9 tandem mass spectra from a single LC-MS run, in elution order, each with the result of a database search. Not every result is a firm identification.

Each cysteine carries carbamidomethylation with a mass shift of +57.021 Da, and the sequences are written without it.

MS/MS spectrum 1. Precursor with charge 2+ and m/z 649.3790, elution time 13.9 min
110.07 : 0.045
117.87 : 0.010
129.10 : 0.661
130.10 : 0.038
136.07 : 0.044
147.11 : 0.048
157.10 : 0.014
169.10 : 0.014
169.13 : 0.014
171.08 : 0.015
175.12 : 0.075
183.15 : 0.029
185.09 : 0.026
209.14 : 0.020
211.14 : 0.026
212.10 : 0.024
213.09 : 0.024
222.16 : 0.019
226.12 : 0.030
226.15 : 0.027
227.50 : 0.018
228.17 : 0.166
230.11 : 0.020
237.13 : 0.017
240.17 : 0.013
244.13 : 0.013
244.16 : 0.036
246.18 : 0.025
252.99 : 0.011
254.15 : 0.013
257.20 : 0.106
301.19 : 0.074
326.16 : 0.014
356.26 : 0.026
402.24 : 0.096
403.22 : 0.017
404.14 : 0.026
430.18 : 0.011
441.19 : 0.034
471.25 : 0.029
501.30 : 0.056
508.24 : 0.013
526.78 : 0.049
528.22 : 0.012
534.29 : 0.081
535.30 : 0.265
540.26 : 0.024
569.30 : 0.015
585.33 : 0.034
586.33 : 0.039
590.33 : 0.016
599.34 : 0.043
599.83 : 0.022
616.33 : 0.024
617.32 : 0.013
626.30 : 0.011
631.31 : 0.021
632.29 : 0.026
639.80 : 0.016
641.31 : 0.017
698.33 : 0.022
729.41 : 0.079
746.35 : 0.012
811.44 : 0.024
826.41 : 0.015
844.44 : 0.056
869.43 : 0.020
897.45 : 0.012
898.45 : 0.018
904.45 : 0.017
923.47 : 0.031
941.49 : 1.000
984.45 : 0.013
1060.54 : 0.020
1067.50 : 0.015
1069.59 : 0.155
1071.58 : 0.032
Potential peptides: {"VKKPDLDVTGPK via the M+1 peak": "99%"}
Fragment annotation: y1 +K 147.11, y2 +P 244.16, y3 +G 301.19, y4 +T 402.24, y5 +V 501.30, y6 +D 616.33, y7 +L 729.41, y8 +D 844.44, y9 +P 941.49, y9^2 471.25, y10 +K 1069.59, y10^2 535.30, y11^2 +K 599.34, b2 +VK 228.17, b3 +K 356.26, y1-18 129.10, y2-18 226.15, y8-18 826.41, y9-18 923.47, y10-17^2 526.78, b2-17 211.14, int. PD-28 185.09, int. PD 213.09, int. KK 257.20, int. PDLD 441.19, int. PDLDV 540.26, y1-18 13C 130.10

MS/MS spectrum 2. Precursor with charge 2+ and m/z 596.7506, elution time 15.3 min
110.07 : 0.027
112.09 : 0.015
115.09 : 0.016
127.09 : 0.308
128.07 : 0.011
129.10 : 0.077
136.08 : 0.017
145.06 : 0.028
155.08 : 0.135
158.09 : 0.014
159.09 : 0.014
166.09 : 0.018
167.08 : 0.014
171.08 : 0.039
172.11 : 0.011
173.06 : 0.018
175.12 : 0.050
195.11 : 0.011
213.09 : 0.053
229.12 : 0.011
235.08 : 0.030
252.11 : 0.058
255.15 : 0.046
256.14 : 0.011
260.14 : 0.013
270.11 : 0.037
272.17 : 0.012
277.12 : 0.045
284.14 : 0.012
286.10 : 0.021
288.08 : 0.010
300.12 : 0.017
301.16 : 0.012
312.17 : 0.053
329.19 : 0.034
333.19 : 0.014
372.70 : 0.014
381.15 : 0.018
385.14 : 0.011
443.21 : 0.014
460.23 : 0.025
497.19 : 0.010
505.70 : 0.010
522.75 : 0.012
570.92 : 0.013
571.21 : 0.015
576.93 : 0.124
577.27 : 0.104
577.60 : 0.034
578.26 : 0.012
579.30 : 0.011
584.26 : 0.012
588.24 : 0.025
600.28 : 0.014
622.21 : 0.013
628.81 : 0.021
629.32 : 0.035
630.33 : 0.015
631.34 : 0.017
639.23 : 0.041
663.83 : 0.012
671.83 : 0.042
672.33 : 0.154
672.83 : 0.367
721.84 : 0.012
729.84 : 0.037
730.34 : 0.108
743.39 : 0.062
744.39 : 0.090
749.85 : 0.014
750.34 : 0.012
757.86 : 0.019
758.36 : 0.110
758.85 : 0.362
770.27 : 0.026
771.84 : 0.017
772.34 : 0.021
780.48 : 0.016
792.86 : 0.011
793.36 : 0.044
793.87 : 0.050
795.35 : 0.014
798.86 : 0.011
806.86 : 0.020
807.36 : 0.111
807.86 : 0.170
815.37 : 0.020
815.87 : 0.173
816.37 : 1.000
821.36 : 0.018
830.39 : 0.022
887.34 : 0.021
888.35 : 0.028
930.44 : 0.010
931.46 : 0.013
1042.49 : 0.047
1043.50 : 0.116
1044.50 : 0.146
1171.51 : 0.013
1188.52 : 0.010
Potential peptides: {"NHEEEMKEF": "40%"}
Fragment annotation: y1 +F 166.09, b2 +NH 252.11, b3 +E 381.15, b5 +EE 639.23, b6 +M 770.27, y2-18 277.12, b2-17 235.08, b5-17 622.21, b8-17^2 505.70, precursor-17^2 588.24, immonium H 110.07

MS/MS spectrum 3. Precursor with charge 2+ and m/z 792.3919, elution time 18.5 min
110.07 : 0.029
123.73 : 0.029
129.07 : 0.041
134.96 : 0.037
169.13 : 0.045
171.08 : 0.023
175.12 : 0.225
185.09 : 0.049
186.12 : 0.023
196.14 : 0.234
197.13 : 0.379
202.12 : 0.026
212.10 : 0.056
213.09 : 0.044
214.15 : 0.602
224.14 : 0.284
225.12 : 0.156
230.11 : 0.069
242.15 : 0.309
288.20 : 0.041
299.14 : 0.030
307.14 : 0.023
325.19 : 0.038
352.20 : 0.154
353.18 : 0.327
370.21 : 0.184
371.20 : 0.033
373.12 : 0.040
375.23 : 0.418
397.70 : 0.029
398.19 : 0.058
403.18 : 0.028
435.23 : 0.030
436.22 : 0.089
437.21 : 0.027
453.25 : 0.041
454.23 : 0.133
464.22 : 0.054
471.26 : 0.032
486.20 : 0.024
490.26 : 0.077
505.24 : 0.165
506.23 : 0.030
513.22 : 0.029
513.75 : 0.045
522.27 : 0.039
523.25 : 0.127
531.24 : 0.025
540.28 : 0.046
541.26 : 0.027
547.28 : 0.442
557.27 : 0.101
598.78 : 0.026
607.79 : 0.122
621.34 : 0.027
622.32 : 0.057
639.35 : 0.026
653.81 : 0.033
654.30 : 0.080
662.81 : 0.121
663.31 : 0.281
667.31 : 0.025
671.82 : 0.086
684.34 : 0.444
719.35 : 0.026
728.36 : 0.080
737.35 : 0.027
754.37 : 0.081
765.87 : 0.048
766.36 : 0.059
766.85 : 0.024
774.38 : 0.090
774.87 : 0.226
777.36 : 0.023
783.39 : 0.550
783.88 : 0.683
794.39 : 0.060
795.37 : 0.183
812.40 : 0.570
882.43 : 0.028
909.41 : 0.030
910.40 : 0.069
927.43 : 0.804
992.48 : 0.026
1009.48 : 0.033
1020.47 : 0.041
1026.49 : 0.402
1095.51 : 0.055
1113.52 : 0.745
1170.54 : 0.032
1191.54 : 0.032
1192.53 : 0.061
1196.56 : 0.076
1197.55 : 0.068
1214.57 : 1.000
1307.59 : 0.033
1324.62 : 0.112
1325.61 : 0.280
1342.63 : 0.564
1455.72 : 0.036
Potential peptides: {"QLQTSVDQHGDSLR": "99%"}
Fragment annotation: y1 +R 175.12, y2 +L 288.20, y3 +S 375.23, y4 +D 490.26, y5 +G 547.28, y6 +H 684.34, y7 +Q 812.40, y8 +D 927.43, y8^2 464.22, y9 +V 1026.49, y9^2 513.75, y10 +S 1113.52, y10^2 557.27, y11 +T 1214.57, y11^2 607.79, y12 +Q 1342.63, y12^2 671.82, y13 +L 1455.72, y13^2 728.36, b2 +QL 242.15, b3 +Q 370.21, b4 +T 471.26, y6-17 667.31, y7-18 794.39, y7-17 795.37, y7-18^2 397.70, y7-17^2 398.19, y8-18 909.41, y8-17 910.40, y9-17 1009.48, y9-17^2 505.24, y10-18 1095.51, y11-18 1196.56, y11-17 1197.55, y11-18^2 598.78, y12-18 1324.62, y12-17 1325.61, y12-18^2 662.81, y12-17^2 663.31, y13-18^2 719.35, b2-18 224.14, b2-17 225.12, b3-18 352.20, b3-17 353.18, b4-18 453.25, b4-17 454.23, b5-18 540.28, b5-17 541.26, b6-18 639.35, b7-18 754.37, b8-18 882.43, b9-17 1020.47, b11-18 1191.54, b11-17 1192.53, a2 214.15, precursor-18^2 783.39, precursor-17^2 783.88, int. QT-28 202.12, int. QT-18 212.10, int. QT 230.11, int. TSVD 403.18, immonium H 110.07

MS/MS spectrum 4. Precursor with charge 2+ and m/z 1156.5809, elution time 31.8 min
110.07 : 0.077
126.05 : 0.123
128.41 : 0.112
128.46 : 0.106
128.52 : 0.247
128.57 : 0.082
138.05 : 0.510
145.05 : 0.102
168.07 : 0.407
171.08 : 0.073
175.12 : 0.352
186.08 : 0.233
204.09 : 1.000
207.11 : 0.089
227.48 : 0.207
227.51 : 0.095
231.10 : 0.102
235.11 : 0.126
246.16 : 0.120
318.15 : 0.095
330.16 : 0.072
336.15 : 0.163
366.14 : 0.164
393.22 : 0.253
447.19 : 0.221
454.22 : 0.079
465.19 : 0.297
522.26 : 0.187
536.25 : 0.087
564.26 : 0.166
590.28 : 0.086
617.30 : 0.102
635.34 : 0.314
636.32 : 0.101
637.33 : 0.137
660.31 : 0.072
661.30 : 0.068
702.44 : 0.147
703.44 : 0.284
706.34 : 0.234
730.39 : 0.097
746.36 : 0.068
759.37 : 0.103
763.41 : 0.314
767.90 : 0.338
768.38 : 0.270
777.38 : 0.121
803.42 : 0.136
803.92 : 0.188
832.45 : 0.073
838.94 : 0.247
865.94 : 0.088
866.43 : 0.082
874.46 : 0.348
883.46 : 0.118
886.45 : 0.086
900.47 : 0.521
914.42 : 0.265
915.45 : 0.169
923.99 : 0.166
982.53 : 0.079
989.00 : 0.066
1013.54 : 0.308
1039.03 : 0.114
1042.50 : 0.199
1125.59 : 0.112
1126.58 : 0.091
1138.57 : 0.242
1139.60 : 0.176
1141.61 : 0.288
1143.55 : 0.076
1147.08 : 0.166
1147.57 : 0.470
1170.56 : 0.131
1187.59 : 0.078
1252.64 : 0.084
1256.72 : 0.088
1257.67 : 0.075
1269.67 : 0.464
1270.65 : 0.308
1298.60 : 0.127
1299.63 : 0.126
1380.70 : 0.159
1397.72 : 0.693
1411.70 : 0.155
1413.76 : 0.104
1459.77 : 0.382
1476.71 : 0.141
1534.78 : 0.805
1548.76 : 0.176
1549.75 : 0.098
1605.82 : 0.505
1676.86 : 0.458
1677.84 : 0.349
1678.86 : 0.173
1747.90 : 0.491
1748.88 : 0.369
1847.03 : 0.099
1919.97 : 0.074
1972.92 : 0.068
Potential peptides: {"AYTEVAAAHQQQLHQLEFAR via the M+1 peak": "99%"}
Fragment annotation: y1 +R 175.12, y2 +A 246.16, y3 +F 393.22, y4 +E 522.26, y5 +L 635.34, y6 +Q 763.41, y7 +H 900.47, y8 +L 1013.54, y9 +Q 1141.61, y10 +Q 1269.67, y11 +Q 1397.72, y12 +H 1534.78, y12^2 767.90, y13 +A 1605.82, y13^2 803.42, y14 +A 1676.86, y14^2 838.94, y15 +A 1747.90, y15^2 874.46, y16^2 +V 923.99, y18^2 +TE 1039.03, b2 +AY 235.11, b3 +T 336.15, b4 +E 465.19, b5 +V 564.26, b7 +AA 706.34, b8 +A 777.38, b9 +H 914.42, b10 +Q 1042.50, b11 +Q 1170.56, b12 +Q 1298.60, b13 +L 1411.70, b14 +H 1548.76, y10-17 1252.64, y11-17 1380.70, y15-17^2 865.94, b3-18 318.15, b4-18 447.19, b6-18 617.30, b8-18 759.37, b16-18^2 886.45, a2 207.11, precursor-18^2 1147.08, precursor-17^2 1147.57, int. TE 231.10, int. TEV 330.16, immonium H 110.07, y13^2 13C 803.92

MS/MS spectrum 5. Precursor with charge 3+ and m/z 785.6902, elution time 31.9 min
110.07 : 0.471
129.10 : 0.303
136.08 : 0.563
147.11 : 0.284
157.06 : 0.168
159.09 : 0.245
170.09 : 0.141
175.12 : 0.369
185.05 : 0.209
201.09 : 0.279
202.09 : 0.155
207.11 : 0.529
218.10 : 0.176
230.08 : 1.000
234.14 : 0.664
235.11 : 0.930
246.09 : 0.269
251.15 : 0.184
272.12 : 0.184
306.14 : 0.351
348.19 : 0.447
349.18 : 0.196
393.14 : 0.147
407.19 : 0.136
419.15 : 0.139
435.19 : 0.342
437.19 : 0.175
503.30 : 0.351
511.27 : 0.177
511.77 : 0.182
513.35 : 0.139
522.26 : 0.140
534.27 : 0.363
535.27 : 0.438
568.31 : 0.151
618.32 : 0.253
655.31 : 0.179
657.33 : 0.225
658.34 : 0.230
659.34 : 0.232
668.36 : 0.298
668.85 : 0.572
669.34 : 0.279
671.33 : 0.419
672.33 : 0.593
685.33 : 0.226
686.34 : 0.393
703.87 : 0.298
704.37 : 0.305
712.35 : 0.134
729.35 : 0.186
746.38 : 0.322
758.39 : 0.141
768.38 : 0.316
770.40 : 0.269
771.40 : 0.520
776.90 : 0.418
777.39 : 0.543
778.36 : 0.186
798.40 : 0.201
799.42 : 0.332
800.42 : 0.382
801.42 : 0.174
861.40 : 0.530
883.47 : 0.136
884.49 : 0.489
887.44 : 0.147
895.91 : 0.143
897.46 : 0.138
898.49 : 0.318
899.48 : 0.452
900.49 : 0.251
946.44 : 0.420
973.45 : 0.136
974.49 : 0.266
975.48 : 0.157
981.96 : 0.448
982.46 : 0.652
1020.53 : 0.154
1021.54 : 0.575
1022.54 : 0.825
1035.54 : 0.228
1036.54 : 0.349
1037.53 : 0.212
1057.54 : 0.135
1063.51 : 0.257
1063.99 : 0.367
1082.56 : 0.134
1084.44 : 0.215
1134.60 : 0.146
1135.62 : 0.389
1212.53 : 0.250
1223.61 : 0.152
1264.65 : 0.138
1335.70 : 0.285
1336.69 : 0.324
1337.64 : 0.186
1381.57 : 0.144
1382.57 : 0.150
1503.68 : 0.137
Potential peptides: {"N(+0.98)NYATMRPDSTEIDQDTINR": "65%", "NN(+0.98)YATMRPDSTEIDQDTINR": "35%"}
Same sequence; the site is what is uncertain.
Fragment annotation under the best match: y1 +R 175.12, y4 +TIN 503.30, y5 +D 618.32, y6 +Q 746.38, y7 +D 861.40, y8 +I 974.49, y13 1503.68, y15^2 +MR 895.91, y16^2 +T 946.44, y17^2 +A 981.96, y18^2 +Y 1063.51, b2 +N(+0.98)N 230.08, b3 +Y 393.14, b12 1381.57, y6-17 729.35, y17-17^2 973.45, a2 202.09, immonium Y 136.08, y17^2 13C 982.46, b12 13C 1382.57

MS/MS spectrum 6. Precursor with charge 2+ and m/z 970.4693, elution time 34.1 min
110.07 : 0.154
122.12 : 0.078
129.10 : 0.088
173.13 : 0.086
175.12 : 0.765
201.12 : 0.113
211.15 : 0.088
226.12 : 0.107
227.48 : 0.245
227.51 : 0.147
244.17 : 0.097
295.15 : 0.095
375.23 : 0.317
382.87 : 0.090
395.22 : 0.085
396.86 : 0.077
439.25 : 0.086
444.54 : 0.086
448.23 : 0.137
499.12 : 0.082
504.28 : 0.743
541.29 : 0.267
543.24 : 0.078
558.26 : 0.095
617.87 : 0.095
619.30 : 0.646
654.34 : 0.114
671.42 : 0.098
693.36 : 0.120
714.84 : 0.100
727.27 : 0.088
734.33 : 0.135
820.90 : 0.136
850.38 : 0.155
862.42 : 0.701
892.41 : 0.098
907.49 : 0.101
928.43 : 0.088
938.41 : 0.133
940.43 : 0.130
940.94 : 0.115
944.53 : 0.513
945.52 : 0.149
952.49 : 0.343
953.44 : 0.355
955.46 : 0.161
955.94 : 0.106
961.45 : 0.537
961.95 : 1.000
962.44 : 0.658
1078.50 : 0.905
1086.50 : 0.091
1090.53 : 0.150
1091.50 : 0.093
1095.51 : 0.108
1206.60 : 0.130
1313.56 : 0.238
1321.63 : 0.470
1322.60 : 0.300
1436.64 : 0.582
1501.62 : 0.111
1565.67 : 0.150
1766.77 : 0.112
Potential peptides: {"SIQEIQELDKDDESLR with a sodium ion in place of a proton (+21.982 Da); the site is not settled": "90%"}
Fragment annotation: y1 +R 175.12, y3 +SL 375.23, y4 +E 504.28, y5 +D 619.30, y6 +D 734.33, y7 +K 862.42, y9 +LD 1090.53, b2 +SI 201.12, b7 850.38, b9 +LD 1078.50, b10 +K 1206.60, b11 +D 1321.63, b12 +D 1436.64, b13 +E 1565.67, a2 173.13, precursor-18^2 961.45, precursor-17^2 961.95

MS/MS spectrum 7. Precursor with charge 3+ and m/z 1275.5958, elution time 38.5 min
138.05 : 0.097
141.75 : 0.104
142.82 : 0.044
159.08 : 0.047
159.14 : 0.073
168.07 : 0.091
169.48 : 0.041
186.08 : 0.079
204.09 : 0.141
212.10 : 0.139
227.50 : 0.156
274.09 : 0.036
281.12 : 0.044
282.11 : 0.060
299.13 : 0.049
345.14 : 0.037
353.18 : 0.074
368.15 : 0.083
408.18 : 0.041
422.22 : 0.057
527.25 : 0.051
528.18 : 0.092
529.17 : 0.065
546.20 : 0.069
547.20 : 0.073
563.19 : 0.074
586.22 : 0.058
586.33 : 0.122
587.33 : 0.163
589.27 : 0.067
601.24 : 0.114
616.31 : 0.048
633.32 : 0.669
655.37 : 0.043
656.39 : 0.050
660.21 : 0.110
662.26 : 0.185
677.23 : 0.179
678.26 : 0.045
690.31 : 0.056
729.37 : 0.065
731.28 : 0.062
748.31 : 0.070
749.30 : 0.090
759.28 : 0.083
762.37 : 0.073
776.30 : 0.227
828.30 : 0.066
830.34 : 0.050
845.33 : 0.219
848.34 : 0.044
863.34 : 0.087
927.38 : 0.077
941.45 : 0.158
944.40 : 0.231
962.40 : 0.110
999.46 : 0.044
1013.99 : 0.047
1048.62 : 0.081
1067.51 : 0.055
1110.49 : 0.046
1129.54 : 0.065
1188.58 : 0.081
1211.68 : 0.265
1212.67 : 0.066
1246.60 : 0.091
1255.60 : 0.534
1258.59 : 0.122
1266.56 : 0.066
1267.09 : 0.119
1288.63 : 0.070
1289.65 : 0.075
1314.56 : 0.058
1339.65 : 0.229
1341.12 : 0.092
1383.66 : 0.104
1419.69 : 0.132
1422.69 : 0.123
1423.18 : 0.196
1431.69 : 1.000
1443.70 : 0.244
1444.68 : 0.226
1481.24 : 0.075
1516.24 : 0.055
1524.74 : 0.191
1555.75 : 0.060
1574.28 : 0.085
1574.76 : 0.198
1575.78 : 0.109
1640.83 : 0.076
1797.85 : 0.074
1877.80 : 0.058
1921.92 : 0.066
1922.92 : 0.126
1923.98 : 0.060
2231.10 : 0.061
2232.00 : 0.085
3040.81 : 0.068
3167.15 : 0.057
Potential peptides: {"NPSSCMVSVPSPAPPEQHPIHMPASPSELEPNSTSK via the M+1 peak": "90%"}
Fragment annotation: y4 422.22, y6 +PN 633.32, y7 +E 762.37, y11 1188.58, y14 +PAS 1443.70, y15 +M 1574.76, y18 +PIH 1921.92, y23^2 1255.60, y25^2 +PA 1339.65, y27^2 +PS 1431.69, y28^2 +V 1481.24, y29^2 +S 1524.74, y30^2 +V 1574.28, b2 +NP 212.10, b3 +S 299.13, b5 +SC 546.20, b6 +M 677.23, b7 +V 776.30, b8 +S 863.34, b9 +V 962.40, b13 1314.56, y12-17 1258.59, y23-18^2 1246.60, y27-18^2 1422.69, y27-17^2 1423.18, y29-17^2 1516.24, y34-18^2 1797.85, b3-18 281.12, b3-17 282.11, b4-18 368.15, b5-18 528.18, b5-17 529.17, b6-17 660.21, b7-17 759.28, b8-18 845.33, b9-18 944.40, b21-18 2232.00, b24-17^2 1266.56, a7 748.31, int. PSPA 353.18, int. PSSCM 563.19, int. PPEQH 589.27, int. PSSCMV 662.26, b5 13C 547.20, y18 13C 1922.92

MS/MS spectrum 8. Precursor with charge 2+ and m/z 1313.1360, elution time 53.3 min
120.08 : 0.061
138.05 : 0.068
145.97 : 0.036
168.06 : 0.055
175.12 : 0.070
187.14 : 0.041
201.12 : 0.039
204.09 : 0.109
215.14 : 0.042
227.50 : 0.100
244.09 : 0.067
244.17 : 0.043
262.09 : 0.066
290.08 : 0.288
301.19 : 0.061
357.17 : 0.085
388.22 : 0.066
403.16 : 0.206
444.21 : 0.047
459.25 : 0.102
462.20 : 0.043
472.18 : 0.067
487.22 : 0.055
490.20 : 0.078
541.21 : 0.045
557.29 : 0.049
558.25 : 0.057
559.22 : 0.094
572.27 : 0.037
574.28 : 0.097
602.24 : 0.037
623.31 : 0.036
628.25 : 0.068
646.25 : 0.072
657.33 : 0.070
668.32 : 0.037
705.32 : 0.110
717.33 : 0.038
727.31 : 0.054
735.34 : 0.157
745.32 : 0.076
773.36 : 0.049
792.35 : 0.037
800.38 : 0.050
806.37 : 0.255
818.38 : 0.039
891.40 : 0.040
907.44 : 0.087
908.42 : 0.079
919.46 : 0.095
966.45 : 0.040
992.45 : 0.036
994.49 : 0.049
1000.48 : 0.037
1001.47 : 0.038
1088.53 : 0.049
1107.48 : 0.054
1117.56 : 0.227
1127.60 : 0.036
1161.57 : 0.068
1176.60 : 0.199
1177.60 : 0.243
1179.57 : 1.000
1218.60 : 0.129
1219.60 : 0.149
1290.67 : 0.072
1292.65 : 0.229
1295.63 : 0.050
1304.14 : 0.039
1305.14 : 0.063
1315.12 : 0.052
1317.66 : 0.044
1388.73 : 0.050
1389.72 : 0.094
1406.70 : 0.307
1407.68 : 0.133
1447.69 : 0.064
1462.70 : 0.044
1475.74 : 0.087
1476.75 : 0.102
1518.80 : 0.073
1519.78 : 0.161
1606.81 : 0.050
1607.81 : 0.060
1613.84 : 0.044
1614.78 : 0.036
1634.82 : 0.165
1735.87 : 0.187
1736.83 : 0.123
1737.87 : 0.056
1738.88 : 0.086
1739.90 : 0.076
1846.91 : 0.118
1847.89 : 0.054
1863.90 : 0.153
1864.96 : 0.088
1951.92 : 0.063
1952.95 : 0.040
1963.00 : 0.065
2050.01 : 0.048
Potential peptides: {"QDLFAVDTQMGTVTPLTAGGSGGSWK via the M+1 peak": "80%", "Q(+0.98)DLFAVDTQMGTVTPLTAGGSGGSWK": "5%"}
Deamidation and a 13C precursor both add about 1 Da.
Fragment annotation under the best match: y8 735.34, y9 +A 806.37, y10 +T 907.44, y12 +PL 1117.56, y13 +T 1218.60, y14 +V 1317.66, y16 +GT 1475.74, y17 +M 1606.81, y21 2050.01, b2 +QD 244.09, b3 +L 357.17, y8-18 717.33, b4-17 487.22, b5-17 558.25, b6-17 657.33, b9-18 1000.48, b9-17 1001.47, precursor-17^2 1304.14, immonium F 120.08, y13 13C 1219.60, y16 13C 1476.75, y17 13C 1607.81

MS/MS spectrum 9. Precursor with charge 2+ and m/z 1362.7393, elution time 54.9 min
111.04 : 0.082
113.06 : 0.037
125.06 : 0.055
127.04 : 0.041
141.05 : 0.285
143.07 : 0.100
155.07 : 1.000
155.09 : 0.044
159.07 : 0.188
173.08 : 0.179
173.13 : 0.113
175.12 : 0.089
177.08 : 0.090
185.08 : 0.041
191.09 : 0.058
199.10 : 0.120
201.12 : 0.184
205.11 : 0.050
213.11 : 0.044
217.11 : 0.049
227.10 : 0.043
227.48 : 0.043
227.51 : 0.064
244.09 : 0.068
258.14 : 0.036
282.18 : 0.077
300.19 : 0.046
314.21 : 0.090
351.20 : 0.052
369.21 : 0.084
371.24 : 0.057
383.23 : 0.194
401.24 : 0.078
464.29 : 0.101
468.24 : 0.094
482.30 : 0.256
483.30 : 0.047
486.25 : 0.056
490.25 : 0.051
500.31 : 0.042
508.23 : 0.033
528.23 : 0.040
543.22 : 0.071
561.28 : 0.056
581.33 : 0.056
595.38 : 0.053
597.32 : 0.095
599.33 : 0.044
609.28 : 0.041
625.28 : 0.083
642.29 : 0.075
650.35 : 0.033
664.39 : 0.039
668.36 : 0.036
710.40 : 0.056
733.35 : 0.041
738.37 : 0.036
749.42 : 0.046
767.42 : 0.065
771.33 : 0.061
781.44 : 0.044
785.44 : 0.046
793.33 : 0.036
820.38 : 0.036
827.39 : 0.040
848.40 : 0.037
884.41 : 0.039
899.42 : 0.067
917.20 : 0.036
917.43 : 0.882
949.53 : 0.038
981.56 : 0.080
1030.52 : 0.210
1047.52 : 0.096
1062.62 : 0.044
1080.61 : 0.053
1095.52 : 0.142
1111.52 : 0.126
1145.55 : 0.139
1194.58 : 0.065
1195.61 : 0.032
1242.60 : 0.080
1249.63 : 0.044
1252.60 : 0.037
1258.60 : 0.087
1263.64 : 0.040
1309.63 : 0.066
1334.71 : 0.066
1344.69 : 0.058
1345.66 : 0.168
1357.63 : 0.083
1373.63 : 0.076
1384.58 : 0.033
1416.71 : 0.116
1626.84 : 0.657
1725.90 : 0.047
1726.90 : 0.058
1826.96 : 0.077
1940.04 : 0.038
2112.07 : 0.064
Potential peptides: {"SILSVLN(+0.98)GLTVPIASIDIPSGWDVEK": "98%"}
Fragment annotation: y4 490.25, y6 +GW 733.35, y7 +S 820.38, y8 +P 917.43, y9 +I 1030.52, y10 +D 1145.55, y12 +SI 1345.66, y13 +A 1416.71, y15 +PI 1626.84, y16 +V 1725.90, y17 +T 1826.96, y18 +L 1940.04, y20 +N(+0.98)G 2112.07, b2 +SI 201.12, b3 +L 314.21, b4 +S 401.24, b5 +V 500.31, b8 +LN(+0.98)G 785.44, y2-18 258.14, y8-18 899.42, b4-18 383.23, b5-18 482.30, b6-18 595.38, b7-18 710.40, b8-18 767.42, b10-18 981.56, b11-18 1080.61, a2 173.13, int. PIA 282.18, int. LSV 300.19, int. PSGWD 543.22, int. PIASID 597.32, int. PSGWDV 642.29, y16 13C 1726.90

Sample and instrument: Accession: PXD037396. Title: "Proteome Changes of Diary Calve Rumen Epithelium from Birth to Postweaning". The sample under study is from Bos taurus. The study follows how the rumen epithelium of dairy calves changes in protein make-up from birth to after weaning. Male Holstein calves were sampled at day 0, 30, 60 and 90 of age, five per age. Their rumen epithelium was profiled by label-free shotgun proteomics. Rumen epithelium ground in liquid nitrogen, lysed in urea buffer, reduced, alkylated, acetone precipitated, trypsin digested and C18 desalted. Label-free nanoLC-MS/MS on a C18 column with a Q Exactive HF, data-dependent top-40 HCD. Sample details: strain: Holstein; material: rumen epithelium. enzyme=trypsin. Run on Q Exactive HF, fragmented with HCD.